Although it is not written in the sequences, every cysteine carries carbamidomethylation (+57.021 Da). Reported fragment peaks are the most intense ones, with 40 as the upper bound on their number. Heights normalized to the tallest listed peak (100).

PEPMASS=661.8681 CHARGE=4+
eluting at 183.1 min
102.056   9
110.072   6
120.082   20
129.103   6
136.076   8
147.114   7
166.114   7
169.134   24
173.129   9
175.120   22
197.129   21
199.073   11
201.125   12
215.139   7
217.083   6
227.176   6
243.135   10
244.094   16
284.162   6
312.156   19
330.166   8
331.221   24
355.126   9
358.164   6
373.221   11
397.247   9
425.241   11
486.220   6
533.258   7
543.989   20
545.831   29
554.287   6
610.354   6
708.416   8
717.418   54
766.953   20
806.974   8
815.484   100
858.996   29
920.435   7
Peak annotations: a1+ 102.056 | Imm-H 110.072 | y2++ 166.114 | PV-CO internal 169.134 | SL-CO internal 173.129 | y1+ 175.120 | PV internal 197.129 | b2-H2O+ 199.073 | SL internal 201.125 | LT internal 215.139 | b2+ 217.083 | LL internal 227.176 | LE internal 243.135 | DQ internal 244.094 | SPV internal 284.162 | b3-H2O+ 312.156 | b3+ 330.166 | y2+ 331.221 | LED internal 358.164 | LSPV internal 397.247 | b4-H2O+ 425.241 | LEDQ internal 486.220 | y14+++ 543.989 | y9++ 545.831 | b5-H2O+ 554.287 | y10++ 610.354 | y12-H2O++ 708.416 | y12++ 717.418 | y13++ 766.953 | y14-NH3++ 806.974 | y14++ 815.484 | y15++ 858.996
Top hit: ESLLEDQLSPVLTEPHLLALDRR (probable, 90%)
Modified residues: none
Formula: C116H194N32O38
Precursor error: +7.6 ppm
From protein: Pseudokinase FAM20A (FAM20A, Q96MK3)
Organism: Homo sapiens

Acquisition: Organism(s): Homo sapiens. The sample: method: Q Exactive, LC-MS/MS. Peptides were produced with trypsin as the protease. Dissociation method: HCD.